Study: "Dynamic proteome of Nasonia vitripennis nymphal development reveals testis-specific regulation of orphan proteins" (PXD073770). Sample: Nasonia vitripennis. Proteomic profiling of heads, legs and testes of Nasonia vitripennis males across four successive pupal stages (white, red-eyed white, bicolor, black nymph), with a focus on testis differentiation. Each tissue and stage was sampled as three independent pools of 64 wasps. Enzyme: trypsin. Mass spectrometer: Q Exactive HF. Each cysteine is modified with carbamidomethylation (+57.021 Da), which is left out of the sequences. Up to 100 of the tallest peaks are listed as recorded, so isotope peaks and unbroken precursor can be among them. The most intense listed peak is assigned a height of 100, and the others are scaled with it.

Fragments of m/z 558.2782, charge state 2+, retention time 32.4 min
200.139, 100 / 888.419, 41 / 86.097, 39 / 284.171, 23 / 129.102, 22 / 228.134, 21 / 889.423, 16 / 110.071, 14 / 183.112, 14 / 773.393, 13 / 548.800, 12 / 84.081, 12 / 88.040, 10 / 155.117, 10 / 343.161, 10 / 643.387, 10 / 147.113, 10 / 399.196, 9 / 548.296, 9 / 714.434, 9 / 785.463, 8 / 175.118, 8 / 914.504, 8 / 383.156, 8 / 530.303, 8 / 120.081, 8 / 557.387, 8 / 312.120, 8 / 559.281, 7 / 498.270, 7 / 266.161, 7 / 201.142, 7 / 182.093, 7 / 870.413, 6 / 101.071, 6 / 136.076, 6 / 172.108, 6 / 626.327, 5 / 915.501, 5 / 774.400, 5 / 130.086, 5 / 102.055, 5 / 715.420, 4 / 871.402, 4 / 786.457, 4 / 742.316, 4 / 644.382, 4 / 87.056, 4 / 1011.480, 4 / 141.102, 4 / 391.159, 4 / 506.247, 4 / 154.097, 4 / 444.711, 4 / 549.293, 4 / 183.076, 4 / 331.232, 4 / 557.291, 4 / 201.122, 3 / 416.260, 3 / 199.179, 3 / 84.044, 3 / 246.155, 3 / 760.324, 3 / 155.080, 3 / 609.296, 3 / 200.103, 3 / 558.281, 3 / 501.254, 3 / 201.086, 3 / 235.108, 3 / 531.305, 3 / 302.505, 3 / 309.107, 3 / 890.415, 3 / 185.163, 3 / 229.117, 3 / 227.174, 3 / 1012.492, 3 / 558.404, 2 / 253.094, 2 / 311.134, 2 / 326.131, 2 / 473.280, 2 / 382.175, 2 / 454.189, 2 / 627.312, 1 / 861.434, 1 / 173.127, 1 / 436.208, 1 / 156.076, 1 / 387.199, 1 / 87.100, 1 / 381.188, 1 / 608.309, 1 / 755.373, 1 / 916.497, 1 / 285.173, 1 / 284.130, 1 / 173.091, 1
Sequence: NIDFQVDHK
How sure: 0.99
Modifications: none
Calculated monoisotopic mass: 1114.5407 Da
Share of listed intensity explained: 62%
Bonds covered: 8 of 8
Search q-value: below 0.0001
Precursor neutral mass: 1114.542 Da
Stretches of unproven order: none
Fragment assignments: 147.11 [y1] | 284.17 [y2] | 399.20 [y3] | 498.27 [y4] | 626.33 [y5] | 773.39 [y6] | 387.20 [y6(2+)] | 888.42 [y7] | 444.71 [y7(2+)] | 501.25 [y8(2+)] | 228.13 [b2] | 343.16 [b3] | 129.10 [y1-18] | 130.09 [y1-17] | 266.16 [y2-18] | 381.19 [y3-18] | 382.18 [y3-17] | 608.31 [y5-18] | 609.30 [y5-17] | 755.37 [y6-18] | 870.41 [y7-18] | 871.40 [y7-17] | 326.13 [b3-17] | 87.06 [a1] | 200.14 [a2] | 201.12 [internal ID-28] | 229.12 [internal ID] | 253.09 [internal DH] | 391.16 [internal DFQ] | 84.04 [imm Q-17] | 84.08 [imm K-17] | 86.10 [imm L/I] | 88.04 [imm D] | 101.07 [imm Q] | 110.07 [imm H] | 120.08 [imm F] | 87.10 [imm L/I 13C] | 201.14 [a2 13C] | 285.17 [y2 13C] | 774.40 [y6 13C] | 889.42 [y7 13C]